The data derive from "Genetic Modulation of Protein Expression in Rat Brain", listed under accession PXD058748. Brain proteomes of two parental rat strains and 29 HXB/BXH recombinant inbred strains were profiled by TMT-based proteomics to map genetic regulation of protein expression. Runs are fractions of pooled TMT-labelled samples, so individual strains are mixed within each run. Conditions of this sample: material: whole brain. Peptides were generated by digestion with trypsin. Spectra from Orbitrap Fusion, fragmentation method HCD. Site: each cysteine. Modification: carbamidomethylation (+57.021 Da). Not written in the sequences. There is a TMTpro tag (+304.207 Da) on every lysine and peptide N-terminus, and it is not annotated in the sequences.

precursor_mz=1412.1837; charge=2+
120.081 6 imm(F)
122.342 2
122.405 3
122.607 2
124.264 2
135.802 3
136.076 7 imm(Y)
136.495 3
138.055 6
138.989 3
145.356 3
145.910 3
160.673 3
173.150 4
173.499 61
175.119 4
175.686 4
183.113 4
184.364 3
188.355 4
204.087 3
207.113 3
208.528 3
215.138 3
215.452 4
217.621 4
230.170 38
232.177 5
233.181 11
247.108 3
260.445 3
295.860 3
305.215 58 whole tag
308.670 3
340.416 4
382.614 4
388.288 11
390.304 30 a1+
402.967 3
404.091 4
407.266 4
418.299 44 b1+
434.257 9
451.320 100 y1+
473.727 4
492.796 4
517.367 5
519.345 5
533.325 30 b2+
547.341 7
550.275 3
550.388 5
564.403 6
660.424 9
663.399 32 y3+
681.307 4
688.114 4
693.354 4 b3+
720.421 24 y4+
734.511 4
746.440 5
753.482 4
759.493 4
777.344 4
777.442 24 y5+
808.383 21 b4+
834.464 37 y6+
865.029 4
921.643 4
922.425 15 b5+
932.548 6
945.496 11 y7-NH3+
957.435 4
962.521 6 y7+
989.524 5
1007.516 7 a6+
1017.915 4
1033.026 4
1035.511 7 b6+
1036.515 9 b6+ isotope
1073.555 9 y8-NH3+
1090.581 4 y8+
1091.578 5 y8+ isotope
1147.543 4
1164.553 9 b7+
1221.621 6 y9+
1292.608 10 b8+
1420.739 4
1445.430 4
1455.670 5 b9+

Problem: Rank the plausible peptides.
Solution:
1) IDCDNLEQYFMQQGGGPDK, 99%